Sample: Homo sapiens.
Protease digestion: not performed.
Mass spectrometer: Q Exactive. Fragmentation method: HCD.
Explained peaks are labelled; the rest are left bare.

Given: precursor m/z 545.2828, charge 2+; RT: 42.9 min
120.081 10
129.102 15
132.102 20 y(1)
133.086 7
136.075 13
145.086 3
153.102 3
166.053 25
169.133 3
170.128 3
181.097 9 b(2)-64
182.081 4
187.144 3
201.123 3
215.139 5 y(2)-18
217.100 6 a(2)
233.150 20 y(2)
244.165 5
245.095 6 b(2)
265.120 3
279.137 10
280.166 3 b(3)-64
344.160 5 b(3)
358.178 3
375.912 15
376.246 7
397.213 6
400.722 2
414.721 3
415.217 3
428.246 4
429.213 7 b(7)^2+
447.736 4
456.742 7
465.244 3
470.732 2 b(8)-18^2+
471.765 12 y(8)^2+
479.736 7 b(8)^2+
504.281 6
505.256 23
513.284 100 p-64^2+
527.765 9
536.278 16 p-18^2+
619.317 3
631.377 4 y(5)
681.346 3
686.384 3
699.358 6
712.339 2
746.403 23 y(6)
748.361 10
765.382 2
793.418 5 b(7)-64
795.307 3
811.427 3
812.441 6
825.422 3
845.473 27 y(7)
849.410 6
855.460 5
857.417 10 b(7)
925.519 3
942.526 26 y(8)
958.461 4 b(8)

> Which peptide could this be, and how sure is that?
M(ox)PVDRLETL (99%)

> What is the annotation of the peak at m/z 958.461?
m/z 958.461, ion b(8), the first 8 residues (MPVDRLET), charge 1+.

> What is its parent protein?
Ankyrin repeat domain-containing protein 12 (ANKRD12, Q6UB98), residues 1421 to 1429.

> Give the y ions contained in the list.
y1, y2, y5, y6, y7 and y8.